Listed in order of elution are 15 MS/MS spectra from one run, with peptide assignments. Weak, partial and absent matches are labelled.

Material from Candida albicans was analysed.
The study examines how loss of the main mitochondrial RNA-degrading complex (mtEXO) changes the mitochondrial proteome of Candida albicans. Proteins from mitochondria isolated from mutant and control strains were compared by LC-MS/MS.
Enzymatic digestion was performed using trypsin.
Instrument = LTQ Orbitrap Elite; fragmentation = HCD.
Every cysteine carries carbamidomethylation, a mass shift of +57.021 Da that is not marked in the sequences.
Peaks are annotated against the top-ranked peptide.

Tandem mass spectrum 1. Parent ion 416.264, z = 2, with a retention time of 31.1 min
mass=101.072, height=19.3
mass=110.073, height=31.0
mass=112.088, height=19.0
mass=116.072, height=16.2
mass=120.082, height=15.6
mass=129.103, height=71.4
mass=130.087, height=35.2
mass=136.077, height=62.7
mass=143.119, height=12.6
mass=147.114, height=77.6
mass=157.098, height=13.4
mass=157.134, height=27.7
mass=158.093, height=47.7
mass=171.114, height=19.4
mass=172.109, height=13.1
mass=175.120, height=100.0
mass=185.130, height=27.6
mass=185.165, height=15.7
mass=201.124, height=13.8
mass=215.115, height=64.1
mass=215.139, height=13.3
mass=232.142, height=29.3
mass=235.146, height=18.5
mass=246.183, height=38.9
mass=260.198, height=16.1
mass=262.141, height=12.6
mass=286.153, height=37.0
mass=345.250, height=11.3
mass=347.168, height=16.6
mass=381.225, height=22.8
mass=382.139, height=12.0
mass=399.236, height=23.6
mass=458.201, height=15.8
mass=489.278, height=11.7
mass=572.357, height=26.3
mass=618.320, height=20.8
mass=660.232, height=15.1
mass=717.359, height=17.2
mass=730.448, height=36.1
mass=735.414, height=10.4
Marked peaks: 101.072 (Imm-Q), 129.103 (a2), 130.087 (y1-NH3), 147.114 (y1), 157.098 (b2), 246.183 (y2), 345.250 (y3), 730.448 (y7)
Putative IDs:
1) VGQSIVVK picked at isotope +2, 99%
Calculated mass: 828.5069 Da
Order not fixed by the main ion series: Q3-I5

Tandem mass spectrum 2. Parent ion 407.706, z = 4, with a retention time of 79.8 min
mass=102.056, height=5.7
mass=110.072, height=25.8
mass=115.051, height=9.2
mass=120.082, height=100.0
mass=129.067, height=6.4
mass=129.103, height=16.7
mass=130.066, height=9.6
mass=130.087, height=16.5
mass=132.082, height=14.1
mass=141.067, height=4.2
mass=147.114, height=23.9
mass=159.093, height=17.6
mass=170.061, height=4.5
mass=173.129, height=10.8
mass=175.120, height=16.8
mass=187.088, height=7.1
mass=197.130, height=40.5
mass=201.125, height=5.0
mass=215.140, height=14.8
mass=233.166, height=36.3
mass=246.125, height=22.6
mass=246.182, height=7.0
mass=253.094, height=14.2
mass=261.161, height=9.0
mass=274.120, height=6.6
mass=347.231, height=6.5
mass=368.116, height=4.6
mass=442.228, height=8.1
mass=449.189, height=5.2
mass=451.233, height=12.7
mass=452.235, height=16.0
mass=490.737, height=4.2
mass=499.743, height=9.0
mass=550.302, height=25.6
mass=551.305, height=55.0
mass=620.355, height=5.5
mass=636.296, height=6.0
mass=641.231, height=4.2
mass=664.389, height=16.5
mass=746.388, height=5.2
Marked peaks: 102.056 (a1), 110.072 (Imm-H), 120.082 (Imm-F), 129.103 (y1-H2O), 130.087 (y1-NH3), 147.114 (y1), 159.093 (Imm-W), 215.140 (a2), 246.182 (y2), 347.231 (y3), 442.228 (y7(2+)), 490.737 (y8-H2O(2+)), 499.743 (y8(2+)), 636.296 (y10(2+)), 746.388 (y6)
Putative IDs:
1) ELLSWDHDFHTVK picked at isotope +1, 99%
Calculated mass: 1625.7838 Da
Order not fixed by the main ion series: E1-L3, S4-W5, D8-H10

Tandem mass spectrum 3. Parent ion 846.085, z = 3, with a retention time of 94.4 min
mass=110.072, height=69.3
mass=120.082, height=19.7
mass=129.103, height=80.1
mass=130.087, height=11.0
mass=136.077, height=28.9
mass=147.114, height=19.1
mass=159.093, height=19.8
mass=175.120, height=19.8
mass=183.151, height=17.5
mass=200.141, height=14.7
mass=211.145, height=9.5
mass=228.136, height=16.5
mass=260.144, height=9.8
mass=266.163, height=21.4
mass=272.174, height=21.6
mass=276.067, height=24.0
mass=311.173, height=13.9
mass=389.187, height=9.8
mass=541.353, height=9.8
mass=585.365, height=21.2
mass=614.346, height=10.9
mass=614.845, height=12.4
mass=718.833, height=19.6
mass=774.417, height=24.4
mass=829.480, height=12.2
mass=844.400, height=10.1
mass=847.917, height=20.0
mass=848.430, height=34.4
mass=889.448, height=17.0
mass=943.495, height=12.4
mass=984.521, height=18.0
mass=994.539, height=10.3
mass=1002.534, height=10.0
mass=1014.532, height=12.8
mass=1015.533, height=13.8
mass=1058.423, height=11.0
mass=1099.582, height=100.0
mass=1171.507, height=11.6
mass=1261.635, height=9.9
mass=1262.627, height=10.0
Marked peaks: 110.072 (Imm-H), 159.093 (Imm-W), 175.120 (y1), 183.151 (int PL-CO), 200.141 (int VQ-CO), 211.145 (int PL), 228.136 (int VQ), 266.163 (int HK), 276.067 (b2), 614.346 (y11(2+)), 614.845 (y11(2+)+i), 718.833 (b11(2+)), 774.417 (y7), 889.448 (y8), 984.521 (y9-H2O), 1002.534 (y9), 1058.423 (b8), 1099.582 (y10), 1171.507 (b9)
Putative IDs:
1) CDWSHMLQLHKPLDGESVVQR picked at isotope +1, 90%
Calculated mass: 2534.2158 Da
Order not fixed by the main ion series: C1-D2, W3-Q8, G15-Q20

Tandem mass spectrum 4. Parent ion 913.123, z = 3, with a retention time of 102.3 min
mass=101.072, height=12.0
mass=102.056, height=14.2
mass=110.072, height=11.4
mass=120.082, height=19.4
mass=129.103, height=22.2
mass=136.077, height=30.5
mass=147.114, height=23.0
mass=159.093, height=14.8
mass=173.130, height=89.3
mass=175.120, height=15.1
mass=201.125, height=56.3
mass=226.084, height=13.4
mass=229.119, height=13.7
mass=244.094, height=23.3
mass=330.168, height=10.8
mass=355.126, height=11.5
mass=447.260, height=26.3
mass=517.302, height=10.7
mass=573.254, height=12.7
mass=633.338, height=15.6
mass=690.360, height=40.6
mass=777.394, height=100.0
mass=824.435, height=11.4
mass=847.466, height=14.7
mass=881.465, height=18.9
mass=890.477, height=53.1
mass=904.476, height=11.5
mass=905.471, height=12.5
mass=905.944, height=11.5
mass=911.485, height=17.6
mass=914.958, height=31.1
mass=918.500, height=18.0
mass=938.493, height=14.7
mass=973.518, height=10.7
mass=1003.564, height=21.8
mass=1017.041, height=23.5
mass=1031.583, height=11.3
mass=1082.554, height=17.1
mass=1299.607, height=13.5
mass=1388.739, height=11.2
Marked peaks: 101.072 (Imm-Q), 102.056 (Imm-E), 129.103 (y1-H2O), 147.114 (y1), 173.130 (a2), 201.125 (b2), 330.168 (b3), 517.302 (y4), 573.254 (b5), 824.435 (y15(2+)), 847.466 (y7), 881.465 (y16(2+)), 918.500 (y8), 973.518 (y18(2+)), 1017.041 (y19(2+)), 1031.583 (y9), 1082.554 (y20(2+)), 1388.739 (y12)
Putative IDs:
1) SLENEMSALNSTATQQIASKDEQIK picked at isotope +1, 99%
Calculated mass: 2735.3284 Da
Order not fixed by the main ion series: S1-L2, N4-E5, A8-L9, S11-A13, T14-Q16, S19-D21, E22-I24

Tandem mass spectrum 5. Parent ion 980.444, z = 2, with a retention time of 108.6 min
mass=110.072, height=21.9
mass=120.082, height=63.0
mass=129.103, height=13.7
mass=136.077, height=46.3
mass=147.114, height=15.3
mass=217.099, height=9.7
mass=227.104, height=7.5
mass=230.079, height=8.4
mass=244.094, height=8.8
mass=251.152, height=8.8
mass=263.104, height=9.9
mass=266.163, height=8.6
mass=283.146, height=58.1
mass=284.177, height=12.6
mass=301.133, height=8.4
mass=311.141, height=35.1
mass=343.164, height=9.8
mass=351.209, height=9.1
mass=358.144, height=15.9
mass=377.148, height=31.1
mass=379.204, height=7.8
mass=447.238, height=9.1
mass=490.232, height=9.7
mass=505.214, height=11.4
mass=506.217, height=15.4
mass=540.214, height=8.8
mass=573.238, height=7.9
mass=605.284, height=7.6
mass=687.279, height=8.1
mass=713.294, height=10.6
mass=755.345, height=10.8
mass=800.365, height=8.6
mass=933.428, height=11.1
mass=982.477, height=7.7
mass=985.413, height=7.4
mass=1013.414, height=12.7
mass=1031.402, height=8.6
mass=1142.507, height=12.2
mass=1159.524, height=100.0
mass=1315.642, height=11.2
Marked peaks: 110.072 (Imm-H), 120.082 (Imm-F), 129.103 (y1-H2O), 136.077 (Imm-Y), 147.114 (y1), 227.104 (int PE), 230.079 (int DN), 244.094 (int EN), 263.104 (int FD), 266.163 (y2-H2O), 283.146 (a2), 284.177 (y2), 301.133 (int NW), 311.141 (b2), 343.164 (int DNI), 377.148 (int FDN), 447.238 (y3), 490.232 (int FDNI), 540.214 (int YFDN), 573.238 (b4), 687.279 (b5), 713.294 (int PEGENW), 800.365 (b6), 933.428 (y7), 1142.507 (y9-NH3), 1159.524 (y9)
Putative IDs:
1) FYFDNIPEGENWYHK picked at isotope +1, 99%
Calculated mass: 1957.8635 Da
Order not fixed by the main ion series: F1-Y2, F3-D4, P7-E8, G9-W12

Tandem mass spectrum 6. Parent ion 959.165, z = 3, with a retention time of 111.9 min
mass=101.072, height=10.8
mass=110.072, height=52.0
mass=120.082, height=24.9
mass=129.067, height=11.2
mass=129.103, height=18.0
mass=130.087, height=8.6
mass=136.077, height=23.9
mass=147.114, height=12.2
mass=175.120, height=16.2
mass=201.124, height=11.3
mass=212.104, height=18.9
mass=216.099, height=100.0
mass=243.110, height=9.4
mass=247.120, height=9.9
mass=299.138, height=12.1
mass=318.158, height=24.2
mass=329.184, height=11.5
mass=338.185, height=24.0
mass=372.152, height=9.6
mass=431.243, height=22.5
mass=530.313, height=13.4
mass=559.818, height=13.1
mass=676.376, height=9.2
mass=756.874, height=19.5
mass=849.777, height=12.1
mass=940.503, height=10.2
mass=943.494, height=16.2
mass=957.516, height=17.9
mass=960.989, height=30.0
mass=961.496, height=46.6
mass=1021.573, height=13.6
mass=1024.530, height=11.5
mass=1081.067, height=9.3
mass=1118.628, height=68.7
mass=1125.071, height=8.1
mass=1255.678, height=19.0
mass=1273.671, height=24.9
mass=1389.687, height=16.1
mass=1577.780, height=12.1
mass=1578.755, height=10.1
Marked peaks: 110.072 (Imm-H), 136.077 (Imm-Y), 175.120 (y1), 201.124 (int SL), 212.104 (int PN), 216.099 (b2), 299.138 (int PNS), 329.184 (b3), 559.818 (y10(2+)), 676.376 (y12-NH3(2+)), 1021.573 (y9), 1024.530 (y18(2+)), 1081.067 (y19(2+)), 1118.628 (y10), 1255.678 (y11)
Putative IDs:
1) TNLPNSSLYSESNVIHPPLYSSSVLR picked at isotope +1, 90%
Calculated mass: 2873.4559 Da
Order not fixed by the main ion series: T1-N2, P4-S7, Y9-I15, P18-L25

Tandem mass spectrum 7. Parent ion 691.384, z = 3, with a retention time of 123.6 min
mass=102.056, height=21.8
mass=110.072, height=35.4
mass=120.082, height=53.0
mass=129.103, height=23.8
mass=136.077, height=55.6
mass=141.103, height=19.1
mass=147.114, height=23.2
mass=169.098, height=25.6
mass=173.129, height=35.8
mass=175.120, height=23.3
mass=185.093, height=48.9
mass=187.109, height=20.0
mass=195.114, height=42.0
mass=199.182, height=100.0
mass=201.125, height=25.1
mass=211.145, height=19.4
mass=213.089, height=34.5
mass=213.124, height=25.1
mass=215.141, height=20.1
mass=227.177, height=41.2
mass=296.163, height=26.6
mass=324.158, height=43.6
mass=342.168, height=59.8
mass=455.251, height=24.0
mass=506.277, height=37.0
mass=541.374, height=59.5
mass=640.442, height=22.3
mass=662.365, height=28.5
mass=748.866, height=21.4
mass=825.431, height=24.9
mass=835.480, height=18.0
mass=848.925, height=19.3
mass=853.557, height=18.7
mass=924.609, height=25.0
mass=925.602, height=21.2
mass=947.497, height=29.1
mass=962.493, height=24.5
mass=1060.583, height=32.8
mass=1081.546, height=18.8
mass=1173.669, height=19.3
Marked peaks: 129.103 (y1-H2O), 147.114 (y1), 199.182 (a2), 227.177 (b2), 947.497 (y8), 1060.583 (y9), 1173.669 (y10)
Putative IDs:
1) IILDN[Deamidated]DTLLLNTVTDNRK, 65%
2) IILDNDTLLLNTVTDNRK picked at isotope +1, 10%
Deamidation and a 13C precursor both add about 1 Da.

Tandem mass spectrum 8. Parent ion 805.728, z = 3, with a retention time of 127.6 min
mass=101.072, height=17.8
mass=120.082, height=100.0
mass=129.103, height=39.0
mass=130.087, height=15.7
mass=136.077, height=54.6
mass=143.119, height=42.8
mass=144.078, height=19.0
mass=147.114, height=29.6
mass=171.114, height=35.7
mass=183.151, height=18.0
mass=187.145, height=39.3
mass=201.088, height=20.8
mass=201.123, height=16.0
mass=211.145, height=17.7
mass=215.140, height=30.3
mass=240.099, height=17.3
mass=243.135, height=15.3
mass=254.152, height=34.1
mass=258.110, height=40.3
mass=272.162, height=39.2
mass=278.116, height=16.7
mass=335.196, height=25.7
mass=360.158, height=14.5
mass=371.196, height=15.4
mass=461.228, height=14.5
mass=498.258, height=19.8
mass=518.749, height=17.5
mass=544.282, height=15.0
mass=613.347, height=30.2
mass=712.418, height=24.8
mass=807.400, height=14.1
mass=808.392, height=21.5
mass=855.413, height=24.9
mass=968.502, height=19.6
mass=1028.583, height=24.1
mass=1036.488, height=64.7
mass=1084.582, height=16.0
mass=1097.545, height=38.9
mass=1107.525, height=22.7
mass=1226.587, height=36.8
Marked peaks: 101.072 (Imm-Q), 120.082 (Imm-F), 129.103 (y1-H2O), 130.087 (y1-NH3), 147.114 (y1), 258.110 (b3-H2O), 371.196 (b4-H2O), 518.749 (y9(2+)), 808.392 (y7), 1036.488 (y9), 1107.525 (y10)
Putative IDs:
1) SSTIFSTEQAAAIAPMMDTSNLK picked at isotope +1, 60%

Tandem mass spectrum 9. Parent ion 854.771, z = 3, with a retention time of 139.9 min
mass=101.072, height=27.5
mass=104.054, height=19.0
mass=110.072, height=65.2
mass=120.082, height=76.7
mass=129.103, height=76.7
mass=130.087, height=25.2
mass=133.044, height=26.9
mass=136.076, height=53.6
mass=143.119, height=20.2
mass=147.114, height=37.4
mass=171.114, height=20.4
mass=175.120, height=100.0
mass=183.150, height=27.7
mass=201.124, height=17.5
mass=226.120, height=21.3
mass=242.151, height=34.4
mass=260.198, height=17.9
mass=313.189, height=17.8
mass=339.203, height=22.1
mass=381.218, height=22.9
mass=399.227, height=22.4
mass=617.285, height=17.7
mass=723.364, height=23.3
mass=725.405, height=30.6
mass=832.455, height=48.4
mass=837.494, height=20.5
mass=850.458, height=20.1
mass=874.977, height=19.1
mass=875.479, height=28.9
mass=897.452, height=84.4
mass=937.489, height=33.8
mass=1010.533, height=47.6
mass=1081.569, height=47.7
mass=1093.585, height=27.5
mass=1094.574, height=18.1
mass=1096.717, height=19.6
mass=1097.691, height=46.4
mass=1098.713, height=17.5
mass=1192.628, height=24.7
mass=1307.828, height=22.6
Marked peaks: 101.072 (Imm-Q), 110.072 (Imm-H), 120.082 (Imm-F), 129.103 (y1-H2O), 130.087 (y1-NH3), 133.044 (Imm-C(cam)), 147.114 (y1), 242.151 (int AIG), 260.198 (y2), 313.189 (int LQA), 725.405 (y6), 850.458 (b9), 897.452 (y8), 1010.533 (y9), 1081.569 (y10), 1192.628 (y11-NH3)
Putative IDs:
1) GPLHSVSTACATGLQAIGDGFNFLK picked at isotope +1, 90%
Calculated mass: 2560.2744 Da
Order not fixed by the main ion series: G1-A9, C10-Q15, G18-D19, G20-F23

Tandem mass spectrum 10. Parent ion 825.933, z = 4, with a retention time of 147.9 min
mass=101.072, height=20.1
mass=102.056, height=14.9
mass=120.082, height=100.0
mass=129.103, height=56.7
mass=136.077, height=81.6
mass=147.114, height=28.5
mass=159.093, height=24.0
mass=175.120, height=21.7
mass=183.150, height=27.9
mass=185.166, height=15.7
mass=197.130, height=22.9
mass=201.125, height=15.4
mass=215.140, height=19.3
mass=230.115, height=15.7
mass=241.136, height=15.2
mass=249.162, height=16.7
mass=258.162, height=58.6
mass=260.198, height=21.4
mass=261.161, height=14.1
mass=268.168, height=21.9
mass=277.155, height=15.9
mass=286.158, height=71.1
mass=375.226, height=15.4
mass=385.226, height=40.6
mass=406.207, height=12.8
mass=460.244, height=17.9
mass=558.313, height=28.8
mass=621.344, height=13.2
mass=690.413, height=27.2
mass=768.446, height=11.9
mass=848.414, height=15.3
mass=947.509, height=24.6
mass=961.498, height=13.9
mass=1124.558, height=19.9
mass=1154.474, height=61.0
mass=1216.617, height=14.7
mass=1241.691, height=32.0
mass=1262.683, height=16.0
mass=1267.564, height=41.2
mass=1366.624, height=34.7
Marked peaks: 101.072 (Imm-Q), 102.056 (Imm-E), 120.082 (Imm-F), 129.103 (y1-H2O), 136.077 (Imm-Y), 147.114 (y1), 260.198 (y2), 375.226 (y3), 558.313 (b5), 690.413 (y6), 768.446 (b7), 1262.683 (y12)
Putative IDs:
1) KQGMLPLTFADEADYDKISSGDLLTTIDLK picked at isotope +2, 60%

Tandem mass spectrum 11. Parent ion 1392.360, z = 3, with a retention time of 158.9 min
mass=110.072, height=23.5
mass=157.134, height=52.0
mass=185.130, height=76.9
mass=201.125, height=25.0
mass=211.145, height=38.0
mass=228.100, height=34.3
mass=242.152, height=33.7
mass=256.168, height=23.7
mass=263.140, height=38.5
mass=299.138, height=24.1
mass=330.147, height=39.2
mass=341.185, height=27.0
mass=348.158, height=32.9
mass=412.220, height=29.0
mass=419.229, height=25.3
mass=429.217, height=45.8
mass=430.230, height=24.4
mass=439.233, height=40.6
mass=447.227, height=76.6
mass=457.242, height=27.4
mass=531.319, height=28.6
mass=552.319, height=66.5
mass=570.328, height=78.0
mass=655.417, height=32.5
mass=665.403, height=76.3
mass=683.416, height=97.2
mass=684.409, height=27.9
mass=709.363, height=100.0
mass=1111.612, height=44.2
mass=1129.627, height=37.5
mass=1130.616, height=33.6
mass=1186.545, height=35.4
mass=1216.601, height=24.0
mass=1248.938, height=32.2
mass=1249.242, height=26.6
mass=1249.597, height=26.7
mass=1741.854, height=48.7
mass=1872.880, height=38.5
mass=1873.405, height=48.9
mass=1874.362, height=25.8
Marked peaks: 110.072 (Imm-H), 157.134 (a2), 185.130 (b2), 256.168 (int LAA), 341.185 (b4-H2O), 412.220 (b5-H2O), 430.230 (b5), 531.319 (y5), 1216.601 (b24(2+)), 1741.854 (y15)
Putative IDs:
1) AISSAPDGSVFLLHACAHNPTGLDPNQSQWDEILAALEK picked at isotope +2, 55%

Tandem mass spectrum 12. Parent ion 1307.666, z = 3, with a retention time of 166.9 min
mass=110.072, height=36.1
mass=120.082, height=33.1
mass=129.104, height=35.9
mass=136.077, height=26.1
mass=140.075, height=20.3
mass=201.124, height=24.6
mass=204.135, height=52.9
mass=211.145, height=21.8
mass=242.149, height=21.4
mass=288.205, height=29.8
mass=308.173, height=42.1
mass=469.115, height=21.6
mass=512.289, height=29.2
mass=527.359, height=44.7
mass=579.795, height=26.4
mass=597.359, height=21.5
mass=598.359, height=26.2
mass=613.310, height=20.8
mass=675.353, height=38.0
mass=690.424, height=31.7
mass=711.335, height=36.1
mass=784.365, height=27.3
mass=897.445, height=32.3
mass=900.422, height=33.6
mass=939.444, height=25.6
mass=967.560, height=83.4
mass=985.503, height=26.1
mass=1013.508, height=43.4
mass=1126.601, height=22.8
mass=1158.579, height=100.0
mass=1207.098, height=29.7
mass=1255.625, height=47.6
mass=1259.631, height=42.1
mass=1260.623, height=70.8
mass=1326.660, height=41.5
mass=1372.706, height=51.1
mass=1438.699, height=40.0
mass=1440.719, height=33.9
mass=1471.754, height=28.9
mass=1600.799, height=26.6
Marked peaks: 110.072 (Imm-H), 120.082 (Imm-F), 129.104 (y1-H2O), 136.077 (Imm-Y), 201.124 (int TV), 242.149 (int QI), 308.173 (b3), 512.289 (y4), 579.795 (y10(2+)), 675.353 (y5), 900.422 (b8), 985.503 (b18-NH3(2+)), 1013.508 (b9), 1126.601 (b10), 1158.579 (y10), 1255.625 (b11), 1259.631 (y11), 1326.660 (b12), 1372.706 (y12), 1471.754 (y13), 1600.799 (y14)
Putative IDs:
1) IGHFTESQILEALGVDYIDESEVLTPADTVYHIDK picked at isotope +3, 90%
Calculated mass: 3916.9258 Da
Order not fixed by the main ion series: I1-H3, F4-Q8, L13-S21, P26-V30, H32-K35

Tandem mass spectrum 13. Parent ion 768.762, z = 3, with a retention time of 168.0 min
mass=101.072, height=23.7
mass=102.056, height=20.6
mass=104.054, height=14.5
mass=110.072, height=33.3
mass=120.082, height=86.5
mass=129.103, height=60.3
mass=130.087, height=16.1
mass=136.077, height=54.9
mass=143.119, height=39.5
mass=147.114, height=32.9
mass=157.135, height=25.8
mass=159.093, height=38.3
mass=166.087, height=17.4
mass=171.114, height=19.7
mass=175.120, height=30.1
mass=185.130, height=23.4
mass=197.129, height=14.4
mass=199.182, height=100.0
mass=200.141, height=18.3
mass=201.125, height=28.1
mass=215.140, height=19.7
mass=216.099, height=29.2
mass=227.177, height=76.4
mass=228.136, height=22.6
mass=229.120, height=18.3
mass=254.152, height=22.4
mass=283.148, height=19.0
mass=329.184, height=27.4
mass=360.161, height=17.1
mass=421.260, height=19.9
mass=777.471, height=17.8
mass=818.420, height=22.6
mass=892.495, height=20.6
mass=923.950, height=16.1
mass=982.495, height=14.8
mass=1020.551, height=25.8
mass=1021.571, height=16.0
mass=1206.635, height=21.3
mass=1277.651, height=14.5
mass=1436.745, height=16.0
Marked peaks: 101.072 (Imm-Q), 102.056 (Imm-E), 120.082 (Imm-F), 157.135 (int LA-CO), 159.093 (Imm-W), 175.120 (y1), 185.130 (int LA), 197.129 (int IT-H2O), 199.182 (a2), 200.141 (int NL-CO), 201.125 (int DI-CO), 215.140 (int IT), 216.099 (int TN), 227.177 (b2), 228.136 (int NL), 229.120 (int DI), 329.184 (int ITN), 421.260 (y3), 777.471 (y6), 818.420 (y14(2+)), 892.495 (y7), 982.495 (y17(2+)), 1020.551 (y8), 1206.635 (y9), 1277.651 (y10)
Putative IDs:
1) LLITNLAEGTAWQDIKDFVR picked at isotope +1, 90%
Calculated mass: 2302.2321 Da
Order not fixed by the main ion series: T4-L6, A7-T10, I15-D17, F18-V19

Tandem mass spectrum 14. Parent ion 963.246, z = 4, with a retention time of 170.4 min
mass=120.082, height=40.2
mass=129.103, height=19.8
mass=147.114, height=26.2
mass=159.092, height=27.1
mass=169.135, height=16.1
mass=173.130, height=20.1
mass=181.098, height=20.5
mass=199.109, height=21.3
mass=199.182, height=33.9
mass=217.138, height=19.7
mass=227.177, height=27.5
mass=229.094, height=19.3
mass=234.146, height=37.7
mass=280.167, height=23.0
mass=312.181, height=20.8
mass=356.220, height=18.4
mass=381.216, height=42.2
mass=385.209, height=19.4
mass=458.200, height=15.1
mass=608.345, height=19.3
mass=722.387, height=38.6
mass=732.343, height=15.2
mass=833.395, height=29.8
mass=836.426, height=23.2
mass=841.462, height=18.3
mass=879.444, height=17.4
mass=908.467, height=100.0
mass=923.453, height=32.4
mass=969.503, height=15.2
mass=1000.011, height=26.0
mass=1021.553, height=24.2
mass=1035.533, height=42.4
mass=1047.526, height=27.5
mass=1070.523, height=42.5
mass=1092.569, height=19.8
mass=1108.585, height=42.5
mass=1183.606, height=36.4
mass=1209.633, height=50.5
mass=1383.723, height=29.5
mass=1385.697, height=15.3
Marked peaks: 120.082 (Imm-F), 129.103 (y1-H2O), 147.114 (y1), 159.092 (Imm-W), 199.182 (a2), 227.177 (b2), 229.094 (int NN), 234.146 (y2), 356.220 (b3), 381.216 (y3), 608.345 (y5), 722.387 (y6), 908.467 (y7), 969.503 (b8), 1000.011 (b17(2+)), 1021.553 (y8), 1035.533 (b18(2+)), 1108.585 (y9), 1209.633 (y10)
Putative IDs:
1) LLELTHFDKDIQSESLEALGTNNATSIWNNLFSK picked at isotope +1, 80%

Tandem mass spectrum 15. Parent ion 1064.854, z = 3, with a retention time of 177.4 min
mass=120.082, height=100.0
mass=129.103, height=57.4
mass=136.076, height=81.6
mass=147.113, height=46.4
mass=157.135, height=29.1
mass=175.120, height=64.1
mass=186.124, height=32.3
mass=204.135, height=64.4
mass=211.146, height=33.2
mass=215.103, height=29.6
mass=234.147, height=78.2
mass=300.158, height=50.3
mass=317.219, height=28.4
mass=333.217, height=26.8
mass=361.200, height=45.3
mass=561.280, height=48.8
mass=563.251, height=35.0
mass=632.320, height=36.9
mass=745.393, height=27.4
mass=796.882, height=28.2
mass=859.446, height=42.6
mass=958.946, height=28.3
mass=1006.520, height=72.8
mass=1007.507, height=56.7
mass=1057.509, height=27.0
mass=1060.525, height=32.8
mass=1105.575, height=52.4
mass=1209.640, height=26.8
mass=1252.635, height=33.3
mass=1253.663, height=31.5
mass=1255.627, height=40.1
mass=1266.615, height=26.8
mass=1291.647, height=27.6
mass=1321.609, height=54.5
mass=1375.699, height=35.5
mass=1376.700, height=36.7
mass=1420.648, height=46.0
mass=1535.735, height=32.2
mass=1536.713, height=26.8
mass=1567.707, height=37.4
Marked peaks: 120.082 (Imm-F), 157.135 (a2), 175.120 (y1), 300.158 (b3), 361.200 (y2), 561.280 (y4), 632.320 (y5), 745.393 (y6), 859.446 (y7), 1006.520 (y8), 1105.575 (y9), 1252.635 (y10), 1567.707 (y13-NH3)
Putative IDs:
1) AIDAPIFHVNADDVEACTFVFNLAAEWR picked at isotope +1, 85%
Calculated mass: 3190.5182 Da
Order not fixed by the main ion series: A1-D3, A4-T18, A25-E26